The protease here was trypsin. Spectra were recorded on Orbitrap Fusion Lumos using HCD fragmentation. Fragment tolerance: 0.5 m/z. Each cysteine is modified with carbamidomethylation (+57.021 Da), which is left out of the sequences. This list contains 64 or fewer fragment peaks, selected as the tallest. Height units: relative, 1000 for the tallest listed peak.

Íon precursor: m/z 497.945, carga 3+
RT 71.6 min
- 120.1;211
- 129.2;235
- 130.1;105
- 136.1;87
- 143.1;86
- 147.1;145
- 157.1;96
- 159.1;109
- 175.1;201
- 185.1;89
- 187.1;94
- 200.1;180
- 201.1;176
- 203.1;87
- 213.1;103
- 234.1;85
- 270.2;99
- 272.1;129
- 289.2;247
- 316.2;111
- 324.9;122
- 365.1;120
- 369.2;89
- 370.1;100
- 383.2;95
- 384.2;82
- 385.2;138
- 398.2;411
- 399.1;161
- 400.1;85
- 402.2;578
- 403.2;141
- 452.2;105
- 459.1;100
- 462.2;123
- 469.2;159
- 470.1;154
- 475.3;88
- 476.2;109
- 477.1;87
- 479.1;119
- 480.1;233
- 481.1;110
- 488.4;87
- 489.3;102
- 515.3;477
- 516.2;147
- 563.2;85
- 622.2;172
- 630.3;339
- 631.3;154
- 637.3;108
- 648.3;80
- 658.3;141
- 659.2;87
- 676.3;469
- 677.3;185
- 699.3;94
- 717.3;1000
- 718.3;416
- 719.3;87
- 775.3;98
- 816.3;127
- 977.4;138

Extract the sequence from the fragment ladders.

The precursor's neutral mass is 1490.813 Da, given m/z 497.945 and charge 3+.

y ladder (C-terminus first), start = water + proton (19.018):
y1 175.1: +156.1 = R
y2 289.2: +114.1 = N
y3 402.2: +113.0 = L/I
y4 515.3: +113.1 = L/I
y5 630.3: +115.0 = D
y6 717.3: +87.0 = S
y7 816.3: +99.0 = V
Spacing between the final y ion and MH+: 675.5 = a gap (residues unknown)

Series: b; read from: N-terminus; start: a proton (1.007):
b2 200.1: +199.1 = a gap that fits A + K/Q (order open)
b4 476.2: +276.1 = a gap that fits E + F, or E + M(+15.99), or L/I + Y (order open)
b5 563.2: +87.0 = S
b6 676.3: +113.1 = L/I
b7 775.3: +99.0 = V
b9 977.4: +202.1 = a gap that fits A + M, or D + S, or T + T (order open)

What the steps support is (199.1 Da)(276.1 Da)SLVSDLLNR; they leave the rest open. Any L could be I.

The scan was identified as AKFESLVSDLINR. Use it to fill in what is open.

Gap 199.1 -> AK (199.132)
Gap 276.1 -> FE (276.111)
The peptide's calculated mass is 1490.809 Da.

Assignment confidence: 99%
Peak annotations: 120.1 immonium F, 157.1 y1-H2O, 175.1 y1, 200.1 b2, 272.1 y2-NH3, 289.2 y2, 385.2 y3-NH3, 402.2 y3, 403.2 y3 isotope, 459.1 b4-NH3, 476.2 b4, 489.3 b9++, 515.3 y4, 516.2 y4 isotope, 563.2 b5, 630.3 y5, 631.3 y5 isotope, 658.3 b6-H2O, 676.3 b6, 677.3 b6 isotope, 717.3 y6, 718.3 y6 isotope, 775.3 b7, 816.3 y7, 977.4 b9